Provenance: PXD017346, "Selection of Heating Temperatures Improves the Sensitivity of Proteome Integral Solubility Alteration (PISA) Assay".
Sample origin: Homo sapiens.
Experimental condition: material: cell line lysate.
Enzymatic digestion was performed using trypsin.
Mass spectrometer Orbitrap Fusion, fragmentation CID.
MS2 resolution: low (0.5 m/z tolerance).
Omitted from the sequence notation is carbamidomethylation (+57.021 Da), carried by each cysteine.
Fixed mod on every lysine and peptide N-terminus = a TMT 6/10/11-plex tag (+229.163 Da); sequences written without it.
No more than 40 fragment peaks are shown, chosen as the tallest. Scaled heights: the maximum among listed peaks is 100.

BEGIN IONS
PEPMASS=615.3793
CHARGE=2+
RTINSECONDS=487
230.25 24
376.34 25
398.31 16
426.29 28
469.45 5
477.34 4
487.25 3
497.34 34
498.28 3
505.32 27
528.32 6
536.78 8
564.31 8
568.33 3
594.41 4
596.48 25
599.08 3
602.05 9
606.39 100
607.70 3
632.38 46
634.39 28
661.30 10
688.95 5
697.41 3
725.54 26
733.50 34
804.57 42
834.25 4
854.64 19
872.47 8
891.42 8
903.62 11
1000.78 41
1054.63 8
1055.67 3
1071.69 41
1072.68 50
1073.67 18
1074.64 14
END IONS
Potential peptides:
* PVAVEEK, 99%
PTMs: only the fixed ones; Molecular formula: C50[13C]8H98N10[15N]2O16; Monoisotopic mass: 1228.7433 Da; Error: +0.6 ppm; Intensity explained: 56%; From protein: Coiled-coil domain-containing protein 12 (CCDC12, Q8WUD4); Location: 79-85; Precursor neutral mass: 1228.744 Da
Labelled peaks: 376.34 [y1] | 505.32 [y2] | 634.39 [y3] | 733.50 [y4] | 804.57 [y5] | 903.62 [y6] | 426.29 [b2] | 497.34 [b3] | 596.48 [b4] | 725.54 [b5] | 854.64 [b6] | 398.31 [a2] | 469.45 [a3] | 697.41 [a5] | 606.39 [prec-H2O++] | 498.28 [b3 iso1]